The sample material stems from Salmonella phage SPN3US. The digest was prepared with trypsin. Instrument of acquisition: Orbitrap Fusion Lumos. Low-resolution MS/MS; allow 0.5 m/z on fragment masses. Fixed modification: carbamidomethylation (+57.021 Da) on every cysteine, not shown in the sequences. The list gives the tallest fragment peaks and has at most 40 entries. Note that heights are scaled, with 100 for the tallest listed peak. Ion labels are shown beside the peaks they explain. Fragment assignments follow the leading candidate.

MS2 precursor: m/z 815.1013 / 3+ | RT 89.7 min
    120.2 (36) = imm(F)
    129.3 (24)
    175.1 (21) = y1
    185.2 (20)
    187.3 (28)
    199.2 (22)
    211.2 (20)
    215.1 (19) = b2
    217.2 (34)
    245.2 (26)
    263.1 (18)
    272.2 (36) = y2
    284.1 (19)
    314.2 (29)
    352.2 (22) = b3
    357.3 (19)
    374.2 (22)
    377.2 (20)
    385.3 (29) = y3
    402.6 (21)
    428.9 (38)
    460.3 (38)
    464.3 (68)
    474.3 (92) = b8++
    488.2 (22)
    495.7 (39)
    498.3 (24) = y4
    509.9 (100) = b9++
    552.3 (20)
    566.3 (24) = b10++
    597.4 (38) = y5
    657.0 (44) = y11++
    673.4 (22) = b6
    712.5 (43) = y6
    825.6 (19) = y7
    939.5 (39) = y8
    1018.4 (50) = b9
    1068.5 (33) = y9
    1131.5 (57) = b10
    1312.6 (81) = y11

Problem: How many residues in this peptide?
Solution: A total of 21 residues.

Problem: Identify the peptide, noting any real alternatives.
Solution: TLHLAHNCAIPFENLDVLLPR (confident)